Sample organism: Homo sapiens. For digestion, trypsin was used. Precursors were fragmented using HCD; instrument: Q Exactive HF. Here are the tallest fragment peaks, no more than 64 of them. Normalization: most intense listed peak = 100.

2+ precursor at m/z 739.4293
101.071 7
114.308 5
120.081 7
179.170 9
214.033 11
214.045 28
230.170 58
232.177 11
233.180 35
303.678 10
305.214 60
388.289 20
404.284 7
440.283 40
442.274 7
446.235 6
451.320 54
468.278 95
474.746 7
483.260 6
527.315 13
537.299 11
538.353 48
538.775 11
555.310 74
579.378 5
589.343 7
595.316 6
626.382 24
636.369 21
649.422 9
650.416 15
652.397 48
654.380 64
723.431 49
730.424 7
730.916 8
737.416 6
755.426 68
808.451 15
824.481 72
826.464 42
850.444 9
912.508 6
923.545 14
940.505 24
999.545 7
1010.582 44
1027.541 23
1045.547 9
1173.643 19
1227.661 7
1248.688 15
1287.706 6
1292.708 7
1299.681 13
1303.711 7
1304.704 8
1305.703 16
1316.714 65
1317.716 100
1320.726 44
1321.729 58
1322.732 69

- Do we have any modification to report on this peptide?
  Yes, the peptide bears a TMTpro tag on the N-terminus and a TMTpro tag on K8.

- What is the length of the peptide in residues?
  The peptide has 8 residues.

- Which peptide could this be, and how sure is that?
  (tmtpro)-YSVTANSK(tmtpro) (very strong)

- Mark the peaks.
  y1 = 451.320 | y2 = 538.353 | y3 = 652.397 | y4 = 723.431 | y5 = 824.481 | y6 = 923.545 | y7 = 1010.582 | b1 = 468.278 | b2 = 555.310 | b3 = 654.380 | b4 = 755.426 | b5 = 826.464 | b6 = 940.505 | b7 = 1027.541 | b2-H2O = 537.299 | b3-H2O = 636.369 | b4-H2O = 737.416 | b5-H2O = 808.451 | a1 = 440.283 | a2 = 527.315 | a3 = 626.382 | a6 = 912.508 | a7 = 999.545 | p-H2O^2 = 730.424 | p-NH3^2 = 730.916 | tag ion = 305.214

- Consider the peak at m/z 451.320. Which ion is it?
  The ion y1 accounts for m/z 451.320: the last residue (K), charge 1+.

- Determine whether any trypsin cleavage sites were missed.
  Missed cleavages: none.

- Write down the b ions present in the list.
  b1, b2, b3, b4, b5, b6 and b7.

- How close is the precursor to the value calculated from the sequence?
  m/z (calc) = 739.4289; error = +0.5 ppm.